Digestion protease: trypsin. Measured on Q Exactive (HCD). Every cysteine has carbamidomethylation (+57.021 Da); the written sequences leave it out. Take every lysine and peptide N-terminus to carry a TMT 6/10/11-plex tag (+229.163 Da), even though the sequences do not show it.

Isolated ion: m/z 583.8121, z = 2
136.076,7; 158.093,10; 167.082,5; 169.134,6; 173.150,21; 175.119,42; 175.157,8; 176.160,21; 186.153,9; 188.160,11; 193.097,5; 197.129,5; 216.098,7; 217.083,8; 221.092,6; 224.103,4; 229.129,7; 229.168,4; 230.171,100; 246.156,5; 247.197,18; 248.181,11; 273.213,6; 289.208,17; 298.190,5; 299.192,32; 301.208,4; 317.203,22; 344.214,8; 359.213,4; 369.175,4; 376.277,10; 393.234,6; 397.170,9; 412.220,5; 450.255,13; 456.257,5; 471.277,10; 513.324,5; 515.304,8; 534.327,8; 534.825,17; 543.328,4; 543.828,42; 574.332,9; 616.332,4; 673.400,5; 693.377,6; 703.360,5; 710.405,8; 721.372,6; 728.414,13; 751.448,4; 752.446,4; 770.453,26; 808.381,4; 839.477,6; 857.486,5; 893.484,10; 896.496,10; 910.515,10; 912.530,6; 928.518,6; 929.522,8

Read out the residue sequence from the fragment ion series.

Precursor at m/z 583.8121 and 2+, hence neutral mass 1165.610 Da.

Reading the y ions from the C-terminus, with water plus a proton (19.018) as the start:
y1 175.119: +156.101 = R
y2 246.156: +71.037 = A
y 574.332: +328.176 = an unread stretch
y 673.400: +99.068 = V
y 770.453: +97.053 = P
From the last y ion to the intact peptide (MH+): 396.16 = S(+79.97) with the terminal +229.16

The b series is read from the N-terminus and starts from a proton (1.007):
b1 397.170: +396.163 = S(+79.97) with the terminal +229.16
b 808.381: +411.211 = an unread stretch
Subtracting water and the last b ion from MH+: 340.23 = an unread stretch

b 808.381 plus y 574.332 differs from the neutral mass plus two protons by 215.09 = a mass that would fit N + T, or Q + S
b 808.381 plus y 246.156 differs from the neutral mass plus two protons by 113.09 = L/I

Together the steps give S(ph)PV<gap 215.09>LAR, with each open stretch written as its mass. Any L could be I.

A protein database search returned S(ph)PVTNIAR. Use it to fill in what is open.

- TN: calculated 215.091, observed 215.09
Peptide mass: 1165.606 Da (calculated).

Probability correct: 0.99
Peak labels:
mz,ion
158.093,y1-NH3
175.119,y1
229.129,y2-NH3
230.171,whole tag
246.156,y2
369.175,a1
397.170,b1
412.220,PVTN internal
456.257,y4-NH3
534.825,parent-H3PO4 2+
574.332,y5
673.400,y6
710.405,b5-H3PO4
752.446,y7-H2O
770.453,y7
808.381,b5